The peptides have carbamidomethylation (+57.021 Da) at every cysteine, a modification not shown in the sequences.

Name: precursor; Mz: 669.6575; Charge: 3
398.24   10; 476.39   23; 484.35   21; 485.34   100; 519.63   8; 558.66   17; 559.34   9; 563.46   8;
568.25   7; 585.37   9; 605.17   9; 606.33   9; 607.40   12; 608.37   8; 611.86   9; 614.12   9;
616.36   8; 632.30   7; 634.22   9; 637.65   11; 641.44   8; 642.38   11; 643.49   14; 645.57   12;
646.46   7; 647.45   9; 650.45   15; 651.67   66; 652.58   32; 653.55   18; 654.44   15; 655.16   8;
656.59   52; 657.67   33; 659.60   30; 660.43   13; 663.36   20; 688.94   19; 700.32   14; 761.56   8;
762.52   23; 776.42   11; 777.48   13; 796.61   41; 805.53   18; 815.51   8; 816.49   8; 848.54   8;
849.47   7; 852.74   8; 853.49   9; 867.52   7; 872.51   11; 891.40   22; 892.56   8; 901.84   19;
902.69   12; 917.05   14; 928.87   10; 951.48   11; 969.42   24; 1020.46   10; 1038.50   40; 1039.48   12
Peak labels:
- b3, 398.24
- y4, 484.35
- b4 or y9^2, 485.34
- b8^2, 519.63
- y5, 585.37
- y11^2, 616.36
- y6, 700.32
- b6, 776.42
- y14-H2O^2, 796.61
- y14^2, 805.53
- y7, 815.51
- b15^2, 867.52
- y8, 872.51
- b7, 891.40
- b7+i, 892.56
- b16^2, 917.05
- y9, 969.42
- b8, 1038.50
- b8+i, 1039.48
Peptide matches:
1. (ac)-ELLSQYDFPGDDTPIVR [75%]
Precursor neutral mass: 2005.951 Da

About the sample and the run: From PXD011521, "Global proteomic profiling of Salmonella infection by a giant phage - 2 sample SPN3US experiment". The digesting enzyme was trypsin. Note that the instrument was LTQ Orbitrap Velos. Expect fragment mass errors of up to 0.5 m/z.